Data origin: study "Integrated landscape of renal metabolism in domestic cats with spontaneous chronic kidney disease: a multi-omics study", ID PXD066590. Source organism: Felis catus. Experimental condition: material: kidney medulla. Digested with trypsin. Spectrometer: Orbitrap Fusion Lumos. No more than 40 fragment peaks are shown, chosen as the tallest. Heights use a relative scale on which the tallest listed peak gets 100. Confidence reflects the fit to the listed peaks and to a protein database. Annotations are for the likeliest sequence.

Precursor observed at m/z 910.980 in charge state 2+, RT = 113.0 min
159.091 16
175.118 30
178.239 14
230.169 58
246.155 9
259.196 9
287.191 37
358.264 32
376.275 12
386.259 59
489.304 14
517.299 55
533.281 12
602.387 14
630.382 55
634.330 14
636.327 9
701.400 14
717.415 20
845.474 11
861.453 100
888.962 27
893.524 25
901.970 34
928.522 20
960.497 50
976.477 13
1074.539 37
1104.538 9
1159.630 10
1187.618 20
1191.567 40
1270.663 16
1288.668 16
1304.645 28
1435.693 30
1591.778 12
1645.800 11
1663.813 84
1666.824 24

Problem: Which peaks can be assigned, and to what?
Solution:
m/z 175.118: y1
m/z 246.155: y2
m/z 533.281: y4
m/z 634.330: y5
m/z 861.453: y7
m/z 976.477: y8
m/z 1104.538: y9
m/z 1191.567: y10
m/z 1304.645: y11
m/z 1435.693: y12
m/z 287.191: b1
m/z 386.259: b2
m/z 517.299: b3
m/z 630.382: b4
m/z 717.415: b5
m/z 845.474: b6
m/z 960.497: b7
m/z 1074.539: b8
m/z 1187.618: b9
m/z 1288.668: b10
m/z 1270.663: b10-H2O
m/z 259.196: a1
m/z 358.264: a2
m/z 489.304: a3
m/z 602.387: a4
m/z 1159.630: a9
m/z 901.970: precursor-H2O++
m/z 159.091: imm(W)
m/z 230.169: whole tag

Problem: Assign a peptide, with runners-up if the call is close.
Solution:
1. (+229.16)-GVMLSQDNITWTAR [0.99]

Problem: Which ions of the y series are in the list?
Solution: y1, y2, y4, y5, y7, y8, y9, y10, y11 and y12.